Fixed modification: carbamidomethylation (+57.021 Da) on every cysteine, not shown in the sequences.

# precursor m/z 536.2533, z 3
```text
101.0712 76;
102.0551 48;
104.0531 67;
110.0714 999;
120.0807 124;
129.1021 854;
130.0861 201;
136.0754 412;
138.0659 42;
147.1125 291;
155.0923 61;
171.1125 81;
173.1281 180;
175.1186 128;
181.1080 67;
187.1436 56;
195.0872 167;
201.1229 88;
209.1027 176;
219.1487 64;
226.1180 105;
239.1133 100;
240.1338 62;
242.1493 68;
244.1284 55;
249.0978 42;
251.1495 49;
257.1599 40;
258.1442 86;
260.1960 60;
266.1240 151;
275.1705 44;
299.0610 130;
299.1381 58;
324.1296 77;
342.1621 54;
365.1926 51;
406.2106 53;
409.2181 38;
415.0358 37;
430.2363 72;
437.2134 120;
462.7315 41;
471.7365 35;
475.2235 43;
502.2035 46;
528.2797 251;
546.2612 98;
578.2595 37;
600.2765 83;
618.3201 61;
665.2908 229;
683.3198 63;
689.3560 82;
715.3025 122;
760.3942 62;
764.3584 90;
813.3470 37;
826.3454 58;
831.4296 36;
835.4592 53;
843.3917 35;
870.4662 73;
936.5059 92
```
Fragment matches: 101.0712 [Imm-Q]; 104.0531 [Imm-M]; 110.0714 [Imm-H]; 129.1021 [y1-H2O]; 130.0861 [y1-NH3]; 136.0754 [Imm-Y]; 147.1125 [y1]; 181.1080 [a2]; 209.1027 [b2]; 244.1284 [int(DK)]; 257.1599 [y2-H2O]; 258.1442 [y2-NH3]; 275.1705 [y2]; 324.1296 [b3]; 406.2106 [y3]; 409.2181 [a4]; 437.2134 [b4]; 462.7315 [b8-H2O++]; 471.7365 [b8++]; 578.2595 [y5]; 600.2765 [b5]; 665.2908 [y6]; 715.3025 [b6]; 764.3584 [y7]; 843.3917 [b7]
Best candidate: HADIYDKVSGDMQK - 99%
Molecular formula: C68H107N19O24S | Precursor mass error: -4.7 ppm | Explained intensity: 58% | Cleavages seen: 11 of 13 | Protein: 14 kDa phosphohistidine phosphatase (PHPT1, Q9NRX4) | Location: 53-66 | Taxon: Homo sapiens | Neutral mass: 1605.738 Da

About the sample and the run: Sample: Homo sapiens. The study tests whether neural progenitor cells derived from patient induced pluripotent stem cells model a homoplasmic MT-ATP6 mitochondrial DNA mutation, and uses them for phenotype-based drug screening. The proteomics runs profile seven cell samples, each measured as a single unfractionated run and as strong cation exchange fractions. Sample conditions: method: strong cation exchange fractionation; extract: strong cation exchange peptide fraction; fraction: SCX fraction X. MS2 fragmentation method: HCD.